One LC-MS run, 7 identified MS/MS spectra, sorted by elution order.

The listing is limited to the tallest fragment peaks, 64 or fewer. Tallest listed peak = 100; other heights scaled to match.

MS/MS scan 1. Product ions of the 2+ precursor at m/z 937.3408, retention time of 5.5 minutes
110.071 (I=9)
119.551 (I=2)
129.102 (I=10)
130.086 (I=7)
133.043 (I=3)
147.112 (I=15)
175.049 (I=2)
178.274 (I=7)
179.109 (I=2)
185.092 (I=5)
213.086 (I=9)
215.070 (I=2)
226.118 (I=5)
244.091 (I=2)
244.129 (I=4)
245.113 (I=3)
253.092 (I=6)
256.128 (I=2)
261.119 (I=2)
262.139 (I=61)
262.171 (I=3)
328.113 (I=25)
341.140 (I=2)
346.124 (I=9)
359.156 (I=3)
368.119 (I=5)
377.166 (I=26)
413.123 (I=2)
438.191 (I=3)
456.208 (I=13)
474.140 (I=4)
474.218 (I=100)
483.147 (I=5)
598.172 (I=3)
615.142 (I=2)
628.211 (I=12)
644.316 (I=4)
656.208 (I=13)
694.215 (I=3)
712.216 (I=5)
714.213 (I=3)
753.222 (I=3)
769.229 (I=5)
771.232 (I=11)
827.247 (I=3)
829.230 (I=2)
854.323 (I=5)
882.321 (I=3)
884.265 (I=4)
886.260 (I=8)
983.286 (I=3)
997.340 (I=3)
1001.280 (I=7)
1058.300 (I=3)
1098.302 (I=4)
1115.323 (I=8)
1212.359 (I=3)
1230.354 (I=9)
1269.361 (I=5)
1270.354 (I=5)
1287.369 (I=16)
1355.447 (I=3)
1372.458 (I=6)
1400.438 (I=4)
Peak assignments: 474.22 [y4], 262.14 [y2], 377.17 [y3], 328.11 [internal PDD], 1287.37 [b12], 147.11 [y1], 456.21 [y4-H2O], 656.21 [b6], 628.21 [a6], 771.23 [b7], 129.10 [y1-H2O], 110.07 [Imm-H], 213.09 [internal PD], 1230.35 [b11], 886.26 [b8], 1115.32 [b10], 1001.28 [b9], 130.09 [y1-NH3], 1372.46 [a13], 253.09 [internal DH], 1270.35 [b12-NH3], 1269.36 [b12-H2O], 368.12 [internal DHD], 185.09 [internal PD-CO], 483.15 [internal DHDD], 644.32 [y6], 1400.44 [b13], 1098.30 [b10-NH3], 244.13 [y2-H2O], 1212.36 [b11-H2O], 983.29 [b9-H2O], 359.16 [y3-H2O], 753.22 [b7-H2O], 133.04 [Imm-C(cam)], 245.11 [y2-NH3], 413.12 [internal C[+57.0215]DH], 244.09 [b3]
Suggested sequence: GDAC[+57.0215]DHDDDNDGIPDDK
Reliability: 99%

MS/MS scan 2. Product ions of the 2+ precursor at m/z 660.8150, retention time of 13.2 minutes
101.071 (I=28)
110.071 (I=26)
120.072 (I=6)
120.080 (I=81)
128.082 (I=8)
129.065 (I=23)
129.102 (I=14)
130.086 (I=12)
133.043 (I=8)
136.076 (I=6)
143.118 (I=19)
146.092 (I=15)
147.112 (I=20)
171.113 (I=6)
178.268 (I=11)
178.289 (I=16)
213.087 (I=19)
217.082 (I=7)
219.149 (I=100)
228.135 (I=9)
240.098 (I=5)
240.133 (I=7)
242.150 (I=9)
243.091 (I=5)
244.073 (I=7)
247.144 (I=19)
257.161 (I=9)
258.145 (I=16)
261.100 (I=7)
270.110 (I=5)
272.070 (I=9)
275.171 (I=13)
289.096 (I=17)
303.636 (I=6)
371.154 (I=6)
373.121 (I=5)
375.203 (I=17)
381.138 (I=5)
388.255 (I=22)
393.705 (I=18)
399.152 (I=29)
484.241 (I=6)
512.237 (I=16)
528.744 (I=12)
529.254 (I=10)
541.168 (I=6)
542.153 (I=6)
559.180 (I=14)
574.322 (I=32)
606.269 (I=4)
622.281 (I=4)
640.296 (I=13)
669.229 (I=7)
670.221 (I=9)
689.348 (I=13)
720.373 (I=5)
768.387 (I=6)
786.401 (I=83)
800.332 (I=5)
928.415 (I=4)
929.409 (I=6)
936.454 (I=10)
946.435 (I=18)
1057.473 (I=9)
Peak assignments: 219.15 [a2], 786.40 [y7], 120.08 [Imm-F], 574.32 [y5], 399.15 [internal PDGE], 101.07 [Imm-Q], 388.26 [y3], 147.11 [y1], 213.09 [internal PD], 247.14 [b2], 393.71 [y7^2], 946.44 [y8], 289.10 [internal QC[+57.0215]], 375.20 [b3], 258.15 [y2-NH3], 512.24 [internal PDGEL], 129.10 [y1-H2O], 640.30 [internal PDGELQ], 689.35 [y6], 275.17 [y2], 528.74 [y9-H2O^2], 130.09 [y1-NH3], 1057.47 [y9-NH3], 228.14 [internal VQ], 257.16 [y2-H2O], 242.15 [internal LQ], 133.04 [Imm-C(cam)], 261.10 [internal QC[+57.0215]-CO], 929.41 [y8-NH3], 768.39 [y7-H2O], 270.11 [internal PDG], 373.12 [internal C[+57.0215]PD], 928.42 [y8-H2O]
Suggested sequence: FVQC[+57.0215]PDGELQK
Reliability: 99%

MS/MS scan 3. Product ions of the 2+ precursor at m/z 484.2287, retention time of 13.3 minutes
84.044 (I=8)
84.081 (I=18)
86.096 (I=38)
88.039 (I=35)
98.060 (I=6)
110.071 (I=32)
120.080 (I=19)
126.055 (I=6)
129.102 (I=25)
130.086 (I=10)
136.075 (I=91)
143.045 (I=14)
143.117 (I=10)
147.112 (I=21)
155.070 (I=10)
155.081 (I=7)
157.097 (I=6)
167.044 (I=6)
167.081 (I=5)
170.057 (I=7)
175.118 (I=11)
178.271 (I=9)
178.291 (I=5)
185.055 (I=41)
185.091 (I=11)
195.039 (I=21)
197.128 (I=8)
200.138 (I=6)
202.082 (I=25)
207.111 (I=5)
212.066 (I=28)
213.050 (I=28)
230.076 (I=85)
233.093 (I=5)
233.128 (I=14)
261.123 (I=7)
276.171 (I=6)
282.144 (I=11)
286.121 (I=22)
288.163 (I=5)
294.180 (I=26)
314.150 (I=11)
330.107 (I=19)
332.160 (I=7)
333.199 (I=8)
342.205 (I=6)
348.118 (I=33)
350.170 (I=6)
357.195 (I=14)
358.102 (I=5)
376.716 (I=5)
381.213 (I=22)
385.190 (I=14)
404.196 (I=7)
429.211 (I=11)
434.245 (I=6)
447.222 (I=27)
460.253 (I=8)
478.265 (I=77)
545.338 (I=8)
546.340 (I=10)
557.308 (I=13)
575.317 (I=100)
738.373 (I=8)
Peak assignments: 575.32 [y5], 136.08 [Imm-Y], 230.08 [b2], 478.27 [y4], 88.04 [a1], 213.05 [b2-NH3], 212.07 [b2-H2O], 294.18 [y2], 129.10 [y1-H2O], 202.08 [a2], 381.21 [y3], 147.11 [y1], 120.08 [Imm-F], 84.08 [Imm-K-NH3], 233.13 [internal YP-CO], 557.31 [y5-H2O], 185.09 [internal PS], 282.14 [internal PPS], 429.21 [internal PPSF], 314.15 [internal PSF-H2O], 130.09 [y1-NH3], 460.25 [y4-H2O], 738.37 [y6], 332.16 [internal PSF], 261.12 [internal YP], 276.17 [y2-H2O], 157.10 [internal PS-CO], 167.08 [internal PS-H2O], 288.16 [y5^2]
Suggested sequence: DNYPPSFK
Reliability: 99%

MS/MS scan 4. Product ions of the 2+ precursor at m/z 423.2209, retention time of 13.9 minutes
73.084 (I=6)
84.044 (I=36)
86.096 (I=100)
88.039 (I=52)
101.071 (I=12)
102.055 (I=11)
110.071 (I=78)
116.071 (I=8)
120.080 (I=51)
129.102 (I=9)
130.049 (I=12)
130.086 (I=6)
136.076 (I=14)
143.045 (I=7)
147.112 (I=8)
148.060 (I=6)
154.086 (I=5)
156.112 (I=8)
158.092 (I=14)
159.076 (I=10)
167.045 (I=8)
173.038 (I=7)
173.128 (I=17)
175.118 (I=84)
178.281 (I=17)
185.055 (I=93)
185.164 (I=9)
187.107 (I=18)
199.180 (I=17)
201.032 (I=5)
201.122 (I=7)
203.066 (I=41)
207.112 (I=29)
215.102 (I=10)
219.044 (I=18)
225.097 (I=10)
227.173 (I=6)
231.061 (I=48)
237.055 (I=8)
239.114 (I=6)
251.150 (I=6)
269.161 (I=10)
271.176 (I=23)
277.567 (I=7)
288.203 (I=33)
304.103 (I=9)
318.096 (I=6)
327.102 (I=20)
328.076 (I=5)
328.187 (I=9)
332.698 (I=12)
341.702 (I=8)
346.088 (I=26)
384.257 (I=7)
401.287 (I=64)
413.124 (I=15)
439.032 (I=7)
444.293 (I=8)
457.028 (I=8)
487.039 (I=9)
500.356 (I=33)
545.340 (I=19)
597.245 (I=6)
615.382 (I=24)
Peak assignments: 86.10 [Imm-L/I], 175.12 [y1], 401.29 [y3], 88.04 [a1], 231.06 [b2], 203.07 [a2], 500.36 [y4], 288.20 [y2], 346.09 [b3], 615.38 [y5], 271.18 [y2-NH3], 187.11 [internal DV-CO], 199.18 [internal II-CO], 158.09 [y1-NH3], 215.10 [internal DV], 328.19 [internal DVI], 384.26 [y3-NH3], 227.17 [internal II], 318.10 [a3], 328.08 [b3-H2O]
Suggested sequence: DDDVIIR
Reliability: 98%
Likely also present: DC[+57.0215]HLAQVPSHTVVAR (4+), giving 413.12 [b3], 444.29 [y4], 545.34 [y5], 597.25 [b5]

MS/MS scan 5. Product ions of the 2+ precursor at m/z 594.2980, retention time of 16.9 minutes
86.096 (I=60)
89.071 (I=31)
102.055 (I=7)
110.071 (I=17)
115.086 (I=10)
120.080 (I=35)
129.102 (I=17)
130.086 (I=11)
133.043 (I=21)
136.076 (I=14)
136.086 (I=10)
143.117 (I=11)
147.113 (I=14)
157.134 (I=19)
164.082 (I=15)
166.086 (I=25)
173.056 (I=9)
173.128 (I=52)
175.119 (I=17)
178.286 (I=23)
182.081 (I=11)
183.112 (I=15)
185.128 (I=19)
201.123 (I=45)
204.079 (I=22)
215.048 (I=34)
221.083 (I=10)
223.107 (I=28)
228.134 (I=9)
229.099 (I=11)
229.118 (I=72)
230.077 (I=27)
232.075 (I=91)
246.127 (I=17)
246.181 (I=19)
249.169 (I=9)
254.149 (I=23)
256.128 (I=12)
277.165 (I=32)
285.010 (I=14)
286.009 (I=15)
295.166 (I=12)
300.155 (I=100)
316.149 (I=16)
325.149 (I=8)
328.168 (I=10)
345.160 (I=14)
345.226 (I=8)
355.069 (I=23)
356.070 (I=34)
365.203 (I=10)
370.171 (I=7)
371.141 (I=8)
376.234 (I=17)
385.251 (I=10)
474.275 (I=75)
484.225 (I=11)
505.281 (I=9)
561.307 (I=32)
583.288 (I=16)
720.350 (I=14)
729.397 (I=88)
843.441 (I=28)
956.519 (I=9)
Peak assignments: 232.08 [b2], 729.40 [y7], 474.28 [y4], 86.10 [Imm-L/I], 561.31 [y5], 843.44 [y8], 204.08 [a2], 133.04 [Imm-C(cam)], 246.18 [y2], 129.10 [y1-H2O], 583.29 [internal PASPMV], 147.11 [y1], 345.16 [b3], 256.13 [internal PAS], 484.23 [internal PASPM], 130.09 [y1-NH3], 328.17 [internal PMV], 365.20 [y7^2], 956.52 [y9], 370.17 [internal NPAS]
Suggested sequence: AC[+57.0215]LNPASPMVK
Reliability: 99%

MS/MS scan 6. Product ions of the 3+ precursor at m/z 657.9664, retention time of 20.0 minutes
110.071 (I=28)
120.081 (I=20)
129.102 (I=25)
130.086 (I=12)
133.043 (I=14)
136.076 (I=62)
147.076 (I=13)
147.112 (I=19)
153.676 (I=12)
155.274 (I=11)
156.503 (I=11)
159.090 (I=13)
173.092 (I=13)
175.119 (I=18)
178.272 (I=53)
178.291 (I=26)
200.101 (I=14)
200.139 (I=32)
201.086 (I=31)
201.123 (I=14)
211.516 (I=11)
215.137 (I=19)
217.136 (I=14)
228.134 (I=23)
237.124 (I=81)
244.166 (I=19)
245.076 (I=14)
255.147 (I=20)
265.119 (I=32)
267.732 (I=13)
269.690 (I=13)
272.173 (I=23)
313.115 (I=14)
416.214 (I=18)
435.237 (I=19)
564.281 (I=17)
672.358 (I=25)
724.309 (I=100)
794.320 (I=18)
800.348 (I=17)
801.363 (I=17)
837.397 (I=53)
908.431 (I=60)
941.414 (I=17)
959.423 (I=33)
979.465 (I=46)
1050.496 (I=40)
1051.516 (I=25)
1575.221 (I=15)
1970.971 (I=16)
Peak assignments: 724.31 [y5], 237.12 [a2], 136.08 [Imm-Y], 908.43 [y7], 837.40 [y6], 979.47 [y8], 1050.50 [y9], 265.12 [b2], 201.09 [internal AE], 272.17 [y2], 255.15 [y2-NH3], 435.24 [y3], 794.32 [b8], 175.12 [y1], 564.28 [y4], 133.04 [Imm-C(cam)], 173.09 [internal AE-CO]
Suggested sequence: TYAESGNAQAAAIC[+57.0215]EYPR
Reliability: 99%

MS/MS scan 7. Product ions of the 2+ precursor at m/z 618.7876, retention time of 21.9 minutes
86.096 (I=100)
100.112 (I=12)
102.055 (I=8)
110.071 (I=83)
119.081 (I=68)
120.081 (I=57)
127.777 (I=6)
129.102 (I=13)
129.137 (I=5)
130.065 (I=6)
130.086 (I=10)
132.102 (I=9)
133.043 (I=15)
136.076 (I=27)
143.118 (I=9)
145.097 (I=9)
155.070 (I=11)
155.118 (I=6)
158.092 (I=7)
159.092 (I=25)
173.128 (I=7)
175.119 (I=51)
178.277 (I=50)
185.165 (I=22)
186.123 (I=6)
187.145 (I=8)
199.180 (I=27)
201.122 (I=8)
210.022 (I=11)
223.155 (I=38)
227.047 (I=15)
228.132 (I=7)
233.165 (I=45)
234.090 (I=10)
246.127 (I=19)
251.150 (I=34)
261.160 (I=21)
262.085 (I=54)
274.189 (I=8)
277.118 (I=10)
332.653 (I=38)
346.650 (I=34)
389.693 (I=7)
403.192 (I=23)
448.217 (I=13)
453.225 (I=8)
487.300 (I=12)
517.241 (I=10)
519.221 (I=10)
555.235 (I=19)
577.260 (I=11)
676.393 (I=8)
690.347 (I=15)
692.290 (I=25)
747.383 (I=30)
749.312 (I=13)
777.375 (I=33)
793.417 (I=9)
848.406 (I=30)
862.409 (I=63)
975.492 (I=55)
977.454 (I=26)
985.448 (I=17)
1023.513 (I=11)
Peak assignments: 86.10 [Imm-L/I], 862.41 [y7], 975.49 [y8], 262.09 [b2], 175.12 [y1], 747.38 [y6], 133.04 [Imm-C(cam)], 487.30 [y4], 234.09 [a2], 274.19 [y2], 102.06 [Imm-E], 158.09 [y1-NH3]
Suggested sequence: TC[+57.0215]LDEMNVVR
Reliability: 99%

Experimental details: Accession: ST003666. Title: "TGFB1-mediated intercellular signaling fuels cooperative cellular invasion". The sample analysed here came from Homo sapiens. The study asks how leader and follower cell subpopulations, isolated from a collectively invading cancer cell population by image-guided selection (SaGA), communicate during cooperative invasion. Conditioned media from the two subpopulations were compared by label-free proteomics to define differences in their secreted proteins. Conditioned media from leader and follower cultures; label-free LC-MS/MS proteomics on Orbitrap Fusion Lumos, searched against human UniProtKB/Swiss-Prot. Digestion protease: trypsin. Spectra from Thermo Orbitrap Fusion Lumos Tribrid, fragmentation method HCD.